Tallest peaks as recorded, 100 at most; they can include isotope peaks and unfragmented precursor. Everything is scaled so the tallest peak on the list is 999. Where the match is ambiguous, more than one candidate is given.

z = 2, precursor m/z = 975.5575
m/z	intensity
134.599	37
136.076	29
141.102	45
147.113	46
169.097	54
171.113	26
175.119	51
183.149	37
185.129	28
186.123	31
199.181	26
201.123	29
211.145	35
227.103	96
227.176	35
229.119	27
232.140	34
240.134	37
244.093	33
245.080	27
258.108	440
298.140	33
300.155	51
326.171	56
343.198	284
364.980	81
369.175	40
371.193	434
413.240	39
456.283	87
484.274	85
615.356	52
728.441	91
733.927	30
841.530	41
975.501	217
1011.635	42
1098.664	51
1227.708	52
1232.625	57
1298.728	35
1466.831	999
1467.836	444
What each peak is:
175.119 y1
232.140 y2
615.356 y7
728.441 y8
841.530 y9
1011.635 y11
1098.664 y12
1227.708 y13
1298.728 y14
1466.831 y16
733.927 y16++
258.108 b3
371.193 b4
484.274 b5
343.198 a4
456.283 a5
141.102 internal PA-CO
169.097 internal PA
171.113 internal GL
183.149 internal IP-CO
185.129 internal LA
199.181 internal LI-CO
201.123 internal DL-CO
211.145 internal IP
227.176 internal LI
229.119 internal DL
240.134 internal PAA
300.155 internal ADL
369.175 internal PAAE
413.240 internal ADLI
1467.836 y16 isotope
Candidates:
1. AADLIPAAESGLLLAGAALGR 99%
Modifications: none; Formula: C86H148N24O27; Monoisotopic mass: 1949.0946 Da; Error: +3.0 ppm; Cleavages seen: 12 of 20; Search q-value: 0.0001; Protein's organism: Myxococcus xanthus; Neutral mass: 1949.100 Da; Order not fixed by the main ion series: A1-D3, P6-A7, G11-L12, A15-L19

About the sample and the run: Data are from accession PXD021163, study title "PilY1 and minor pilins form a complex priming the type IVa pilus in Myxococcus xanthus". The material is from Myxococcus xanthus DK 1622. Sample conditions: strain: DK1622 derivative. The proteins underwent trypsin digestion. Acquisition instrument: Q Exactive.